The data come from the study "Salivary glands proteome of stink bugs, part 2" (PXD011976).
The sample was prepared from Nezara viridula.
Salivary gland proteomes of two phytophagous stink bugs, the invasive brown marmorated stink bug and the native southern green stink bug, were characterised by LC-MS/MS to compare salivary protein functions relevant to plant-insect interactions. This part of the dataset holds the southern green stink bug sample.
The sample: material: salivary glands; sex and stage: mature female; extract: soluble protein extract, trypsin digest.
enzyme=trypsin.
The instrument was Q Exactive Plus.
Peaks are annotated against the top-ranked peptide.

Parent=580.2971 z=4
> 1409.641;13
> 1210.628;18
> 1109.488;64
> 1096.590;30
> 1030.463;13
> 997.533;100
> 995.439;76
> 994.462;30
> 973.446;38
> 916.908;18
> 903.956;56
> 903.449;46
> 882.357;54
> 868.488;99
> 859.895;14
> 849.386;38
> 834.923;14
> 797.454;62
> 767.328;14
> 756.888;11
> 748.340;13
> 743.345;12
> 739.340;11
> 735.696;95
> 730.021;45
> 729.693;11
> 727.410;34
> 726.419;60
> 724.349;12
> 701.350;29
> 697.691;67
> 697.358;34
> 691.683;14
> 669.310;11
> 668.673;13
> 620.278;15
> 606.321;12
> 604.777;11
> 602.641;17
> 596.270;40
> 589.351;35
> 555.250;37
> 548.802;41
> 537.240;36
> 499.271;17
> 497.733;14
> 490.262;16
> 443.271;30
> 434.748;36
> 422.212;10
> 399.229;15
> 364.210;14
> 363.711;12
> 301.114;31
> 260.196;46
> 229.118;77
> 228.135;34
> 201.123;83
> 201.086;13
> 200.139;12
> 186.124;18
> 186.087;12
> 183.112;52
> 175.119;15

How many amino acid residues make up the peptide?
It contains 21 residues.

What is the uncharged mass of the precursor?
Take the m/z, subtract 1.00728, multiply what remains by 4, and you get 2317.159 Da.

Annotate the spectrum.
260.196 y2+, 589.351 y5+, 726.419 y6+, 363.711 y6++, 797.454 y7+, 399.229 y7++, 868.488 y8+, 434.748 y8++, 997.533 y9+, 499.271 y9++, 1096.590 y10+, 548.802 y10++, 1210.628 y11+, 834.923 y15++, 903.449 y16++, 602.641 y16+++, 697.358 y19+++, 735.696 y20+++, 229.118 b2+, 995.439 b9+, 973.446 b18++, 490.262 y9-H2O++, 201.123 a2+, 186.087 int AN, 200.139 int LN-CO, 201.086 int EA, 228.135 int LN, 301.114 int DAN, 422.212 int ANVH, 697.691 y19+++ M+1, 903.956 y16++ M+1

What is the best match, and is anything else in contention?
1) IDANVHDTELNVEAAHSEILK | confident, 99%

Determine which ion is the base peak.
It is y9+ at m/z 997.533: the last 9 residues (EAAHSEILK), charge 1+.